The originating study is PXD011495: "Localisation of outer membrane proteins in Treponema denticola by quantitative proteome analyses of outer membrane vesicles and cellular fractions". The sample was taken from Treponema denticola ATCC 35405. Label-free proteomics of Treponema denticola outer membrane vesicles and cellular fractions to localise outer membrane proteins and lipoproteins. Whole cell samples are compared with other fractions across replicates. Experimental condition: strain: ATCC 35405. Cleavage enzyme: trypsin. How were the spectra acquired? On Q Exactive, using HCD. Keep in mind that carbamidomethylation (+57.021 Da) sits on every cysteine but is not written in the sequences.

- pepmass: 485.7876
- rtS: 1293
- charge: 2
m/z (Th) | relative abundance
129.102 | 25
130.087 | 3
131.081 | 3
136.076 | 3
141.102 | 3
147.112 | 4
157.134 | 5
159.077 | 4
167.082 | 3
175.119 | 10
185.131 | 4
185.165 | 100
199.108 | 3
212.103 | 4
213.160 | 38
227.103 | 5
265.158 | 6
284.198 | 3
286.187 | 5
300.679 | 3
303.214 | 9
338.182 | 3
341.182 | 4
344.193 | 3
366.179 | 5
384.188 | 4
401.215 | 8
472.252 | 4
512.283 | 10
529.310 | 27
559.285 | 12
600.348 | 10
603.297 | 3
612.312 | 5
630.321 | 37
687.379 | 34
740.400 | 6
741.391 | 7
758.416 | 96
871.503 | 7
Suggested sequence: VIASAPERK
P(correct): 99%
Close rivals: none close
Molecular formula: C42H75N13O13
Error: -0.1 ppm
Organism: Treponema denticola
Observed mass: 969.561 Da
Peak assignments: y1 147.112, y2 303.214, y4 529.310, y4++ 265.158, y5 600.348, y5++ 300.679, y6 687.379, y6++ 344.193, y7 758.416, y8 871.503, b2 213.160, b3 284.198, y1-H2O 129.102, y1-NH3 130.087, y2-NH3 286.187, y4-NH3 512.283, y7-H2O 740.400, y7-NH3 741.391, a2 185.165, int AS-CO 131.081, int IA-CO 157.134, int AS 159.077, int IA 185.131, int PE-CO 199.108, int PE 227.103